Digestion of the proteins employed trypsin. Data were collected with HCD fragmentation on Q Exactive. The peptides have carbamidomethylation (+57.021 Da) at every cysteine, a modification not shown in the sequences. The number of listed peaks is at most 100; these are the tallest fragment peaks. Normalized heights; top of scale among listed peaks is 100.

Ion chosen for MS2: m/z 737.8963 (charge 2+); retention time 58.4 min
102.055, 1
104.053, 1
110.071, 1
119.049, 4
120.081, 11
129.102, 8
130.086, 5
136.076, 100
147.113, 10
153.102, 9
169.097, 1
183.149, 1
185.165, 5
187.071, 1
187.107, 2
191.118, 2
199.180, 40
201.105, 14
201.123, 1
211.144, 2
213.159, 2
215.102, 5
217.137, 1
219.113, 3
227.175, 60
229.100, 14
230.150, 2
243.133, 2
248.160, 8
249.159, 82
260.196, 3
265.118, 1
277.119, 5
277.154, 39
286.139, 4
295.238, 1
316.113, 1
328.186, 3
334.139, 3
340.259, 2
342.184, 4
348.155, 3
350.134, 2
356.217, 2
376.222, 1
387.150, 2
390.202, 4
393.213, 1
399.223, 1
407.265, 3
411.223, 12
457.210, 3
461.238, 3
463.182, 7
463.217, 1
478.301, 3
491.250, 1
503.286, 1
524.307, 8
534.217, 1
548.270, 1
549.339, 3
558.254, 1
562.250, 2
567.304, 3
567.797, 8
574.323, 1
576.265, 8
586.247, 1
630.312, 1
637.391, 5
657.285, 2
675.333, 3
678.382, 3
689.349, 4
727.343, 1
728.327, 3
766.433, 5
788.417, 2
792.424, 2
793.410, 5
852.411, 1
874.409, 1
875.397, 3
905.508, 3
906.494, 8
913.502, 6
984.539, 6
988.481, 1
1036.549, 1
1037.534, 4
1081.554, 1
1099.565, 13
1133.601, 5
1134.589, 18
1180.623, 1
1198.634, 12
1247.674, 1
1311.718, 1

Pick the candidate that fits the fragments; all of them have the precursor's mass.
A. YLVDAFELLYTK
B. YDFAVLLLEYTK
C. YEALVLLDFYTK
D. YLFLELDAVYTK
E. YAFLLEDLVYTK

Candidate A. Compare the matched b and y ions: 14 for A, 5 for B, 4 for C, 6 for D and 5 for E.

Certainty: 99%
Interpreted peaks:
- y1, 147.113
- y2, 248.160
- y3, 411.223
- y4, 524.307
- y5, 637.391
- y6, 766.433
- y7, 913.502
- y8, 984.539
- y9, 1099.565
- y10, 1198.634
- y11, 1311.718
- b2, 277.154
- b3, 376.222
- b4, 491.250
- y1-H2O, 129.102
- y1-NH3, 130.086
- y2-H2O, 230.150
- y3-H2O, 393.213
- y9-H2O, 1081.554
- y10-H2O, 1180.623
- a2, 249.159
- int LV-CO, 185.165
- int DA, 187.071
- int VD-CO, 187.107
- int AF-CO, 191.118
- int LV, 213.159
- int VD, 215.102
- int AF, 219.113
- int EL, 243.133
- int YT, 265.118
- int FE, 277.119
- int VDA, 286.139
- int LVD, 328.186
- int DAF, 334.139
- int AFE, 348.155
- int ELL, 356.217
- int FEL, 390.202
- int LVDA, 399.223
- int AFEL, 461.238
- int DAFE, 463.182
- int FELL, 503.286
- Imm-E, 102.055
- Imm-F, 120.081
- Imm-Y, 136.076
Apparently also in the isolation window: ILIPMINEAAFIK/2 at m/z 736.93, with b2 227.175, y2 260.196, b3 340.259, y3 407.265, y4 478.301, y5 549.339, y6 678.382, y7 792.424, y8 905.508, y9 1036.549, y10 1133.601